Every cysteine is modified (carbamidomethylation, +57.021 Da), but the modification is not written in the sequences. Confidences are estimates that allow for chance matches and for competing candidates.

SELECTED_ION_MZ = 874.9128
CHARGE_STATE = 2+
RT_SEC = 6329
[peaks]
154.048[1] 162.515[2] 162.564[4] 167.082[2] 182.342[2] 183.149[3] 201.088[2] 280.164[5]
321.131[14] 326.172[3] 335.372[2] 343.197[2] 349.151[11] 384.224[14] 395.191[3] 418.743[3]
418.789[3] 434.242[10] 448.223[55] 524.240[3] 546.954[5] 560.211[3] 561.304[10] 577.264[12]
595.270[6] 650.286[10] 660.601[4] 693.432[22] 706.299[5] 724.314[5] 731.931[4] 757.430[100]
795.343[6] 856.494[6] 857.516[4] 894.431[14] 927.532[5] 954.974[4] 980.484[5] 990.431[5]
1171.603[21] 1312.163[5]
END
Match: EAS(ph)PIDEAVPVLPM(ox)GK (prob. 0.99)
Monoisotopic mass: 1747.8104 Da; Precursor error: +0.4 ppm; Intensity explained: 67%; Bonds covered: 7 of 15; Protein match: Microtubule-associated protein 1B-like (LOC113049537, A0A6P6K7B5); Measured neutral mass: 1747.811 Da; Residues the ladder does not order: E1-A2, S3-I5, D6-E7, P10-V11, P13-K16
Peak identities: b2 201.09; internal PID 326.17; y4-CH4SO 384.22; y4 448.22; b5-H2O 560.21; y5 561.30; b6-H3PO4 595.27; y7-CH4SO 693.43; b7-H3PO4 724.31; y7 757.43; b8-H3PO4 795.34; y8 856.49; b9-H3PO4 894.43; y9 927.53; y11 1171.60

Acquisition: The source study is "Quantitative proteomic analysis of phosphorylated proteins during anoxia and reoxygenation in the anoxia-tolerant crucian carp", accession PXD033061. The sample analysed here came from Carassius carassius. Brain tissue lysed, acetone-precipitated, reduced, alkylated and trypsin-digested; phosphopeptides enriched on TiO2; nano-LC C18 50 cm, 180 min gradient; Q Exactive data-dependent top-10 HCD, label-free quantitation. Sample details: material: brain; extract: phosphopeptides (TiO2 enrichment). Digested with trypsin. What were the spectra measured on? Q Exactive.